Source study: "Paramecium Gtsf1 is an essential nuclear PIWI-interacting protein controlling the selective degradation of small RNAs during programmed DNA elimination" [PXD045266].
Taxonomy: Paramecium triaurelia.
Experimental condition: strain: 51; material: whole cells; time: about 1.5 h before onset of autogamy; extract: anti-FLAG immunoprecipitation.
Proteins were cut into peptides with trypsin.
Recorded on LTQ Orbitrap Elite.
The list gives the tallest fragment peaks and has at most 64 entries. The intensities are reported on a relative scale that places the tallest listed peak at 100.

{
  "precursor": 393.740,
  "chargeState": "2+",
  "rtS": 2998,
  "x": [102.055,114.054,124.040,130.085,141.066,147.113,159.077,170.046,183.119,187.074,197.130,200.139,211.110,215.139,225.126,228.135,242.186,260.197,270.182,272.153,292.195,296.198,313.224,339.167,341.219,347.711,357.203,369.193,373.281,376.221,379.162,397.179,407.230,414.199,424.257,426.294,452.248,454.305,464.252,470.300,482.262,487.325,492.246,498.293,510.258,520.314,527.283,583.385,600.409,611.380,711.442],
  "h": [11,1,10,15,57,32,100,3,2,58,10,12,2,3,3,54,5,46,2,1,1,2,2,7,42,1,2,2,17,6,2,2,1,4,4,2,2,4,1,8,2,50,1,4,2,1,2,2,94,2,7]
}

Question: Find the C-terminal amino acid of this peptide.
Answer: Lysine, i.e. K.

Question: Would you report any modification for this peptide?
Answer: No, there is none to report.

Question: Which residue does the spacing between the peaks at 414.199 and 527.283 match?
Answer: The spacing comes out at 113.084. That corresponds to leucine or isoleucine (L/I), residue mass 113.084.

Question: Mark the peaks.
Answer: 102.055 = immonium E | 130.085 = y1-NH3 | 147.113 = y1 | 159.077 = a2 | 187.074 = b2 | 200.139 = internal-IN-CO | 228.135 = internal-IN | 242.186 = y2-H2O | 260.197 = y2 | 292.195 = y5-NH3++ | 341.219 = internal-INI | 373.281 = y3 | 414.199 = b4 | 454.305 = internal-INIL | 470.300 = y4-NH3 | 487.325 = y4 | 510.258 = b5-NH3 | 527.283 = b5 | 583.385 = y5-NH3 | 600.409 = y5 | 711.442 = y6-H2O

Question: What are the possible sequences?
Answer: GEINILK [0.99]

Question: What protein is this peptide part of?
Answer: Uncharacterized protein (POCTA_138.1.T0090058, A0A8S1SCR8, Paramecium octaurelia), residues 1132 to 1138 (not unique: other genes encoding it, 18).